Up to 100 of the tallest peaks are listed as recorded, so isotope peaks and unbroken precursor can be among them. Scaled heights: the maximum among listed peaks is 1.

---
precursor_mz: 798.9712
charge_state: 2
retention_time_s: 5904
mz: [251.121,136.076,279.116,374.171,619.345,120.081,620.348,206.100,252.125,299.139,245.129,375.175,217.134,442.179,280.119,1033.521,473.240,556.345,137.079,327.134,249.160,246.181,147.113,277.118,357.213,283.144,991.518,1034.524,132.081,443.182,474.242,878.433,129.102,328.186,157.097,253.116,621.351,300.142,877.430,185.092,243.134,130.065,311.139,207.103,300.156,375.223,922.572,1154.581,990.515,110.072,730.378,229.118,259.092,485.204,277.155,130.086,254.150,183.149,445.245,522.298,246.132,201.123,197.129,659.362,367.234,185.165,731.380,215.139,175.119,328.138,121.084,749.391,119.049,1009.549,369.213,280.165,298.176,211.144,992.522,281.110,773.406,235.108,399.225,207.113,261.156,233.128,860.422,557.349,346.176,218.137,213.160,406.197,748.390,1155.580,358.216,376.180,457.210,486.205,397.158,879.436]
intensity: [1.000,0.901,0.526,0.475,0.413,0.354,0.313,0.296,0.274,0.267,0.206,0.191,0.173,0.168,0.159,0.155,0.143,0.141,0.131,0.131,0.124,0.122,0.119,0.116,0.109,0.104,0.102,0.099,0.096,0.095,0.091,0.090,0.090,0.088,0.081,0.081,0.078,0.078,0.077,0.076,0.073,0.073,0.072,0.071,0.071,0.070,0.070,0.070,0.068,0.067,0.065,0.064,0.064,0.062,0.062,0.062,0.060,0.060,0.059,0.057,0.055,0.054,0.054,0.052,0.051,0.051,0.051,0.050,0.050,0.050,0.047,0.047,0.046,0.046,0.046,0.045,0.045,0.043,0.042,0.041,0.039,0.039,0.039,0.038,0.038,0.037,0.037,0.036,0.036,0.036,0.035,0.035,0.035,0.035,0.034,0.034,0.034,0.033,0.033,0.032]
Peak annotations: 147.113: y_1; 261.156: y_2; 556.345: y_5; 922.572: y_9; 213.160: b_2; 328.186: b_3; 129.102: y_1-H2O; 130.086: y_1-NH3; 185.165: a_2; 136.076: imm. Y; 137.079: imm. Y 13C; 557.349: y_5 13C
Assignment: VIDLAYPGVLPVVNK
Est. probability: 0.35
Alternative assignments: none of these (prob. 0.65)

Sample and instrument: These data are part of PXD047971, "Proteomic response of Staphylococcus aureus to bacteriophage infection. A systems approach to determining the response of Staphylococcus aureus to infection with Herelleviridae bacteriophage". The sample originates from Staphylococcus aureus. Sample details: strain: SA191REV (sequence type 239); material: cells; medium: LB. The digestion used trypsin. The experiment used Q Exactive HF as its mass spectrometer.